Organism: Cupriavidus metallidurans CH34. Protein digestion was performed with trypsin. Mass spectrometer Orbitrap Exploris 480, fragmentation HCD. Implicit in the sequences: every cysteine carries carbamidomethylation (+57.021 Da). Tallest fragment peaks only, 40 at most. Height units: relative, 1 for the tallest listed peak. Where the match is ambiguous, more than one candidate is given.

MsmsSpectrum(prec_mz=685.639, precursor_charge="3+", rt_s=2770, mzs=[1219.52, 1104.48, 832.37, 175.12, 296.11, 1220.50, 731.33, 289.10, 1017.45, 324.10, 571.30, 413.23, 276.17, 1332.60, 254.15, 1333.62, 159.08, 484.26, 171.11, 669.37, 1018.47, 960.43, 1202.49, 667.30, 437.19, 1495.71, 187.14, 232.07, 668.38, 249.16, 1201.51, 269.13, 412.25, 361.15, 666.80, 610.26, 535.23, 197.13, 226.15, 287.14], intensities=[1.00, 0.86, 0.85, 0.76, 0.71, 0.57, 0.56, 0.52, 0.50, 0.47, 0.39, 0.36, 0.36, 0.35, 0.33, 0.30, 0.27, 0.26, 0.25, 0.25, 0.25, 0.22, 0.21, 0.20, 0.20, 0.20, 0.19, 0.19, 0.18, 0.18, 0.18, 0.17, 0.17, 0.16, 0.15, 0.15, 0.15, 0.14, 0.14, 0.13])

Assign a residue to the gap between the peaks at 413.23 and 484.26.
Taking the difference yields 71.03, in agreement with alanine (A), residue mass 71.04.

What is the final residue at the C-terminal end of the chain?
That is arginine (R).

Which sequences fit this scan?
GTIGACYLN(deam)SGQTCSAHTR (confidence 0.99)

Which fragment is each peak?
b2 at 159.08, internal IG at 171.11, y1 at 175.12, internal AC at 232.07, b3-H2O at 254.15, internal GQT-H2O at 269.13, y2 at 276.17, internal GQT at 287.14, internal GAC at 289.10, internal CY-CO at 296.11, internal CY at 324.10, y3 at 413.23, internal CYL at 437.19, y4 at 484.26, y5 at 571.30, y11++ at 610.26, y12++ at 666.80, y12++ isotope at 667.30, y6 at 731.33, y7 at 832.37, y8 at 960.43, y9 at 1017.45, y10 at 1104.48, y11-H2O at 1201.51, y11-NH3 at 1202.49, y11 at 1219.52, y12 at 1332.60

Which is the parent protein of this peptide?
Betaine-aldehyde dehydrogenase (betB, Q1LN16), residues 266 to 284.

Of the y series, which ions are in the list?
y1, y2, y3, y4, y5, y6, y7, y8, y9, y10, y11 and y12.

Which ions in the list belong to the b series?
b2.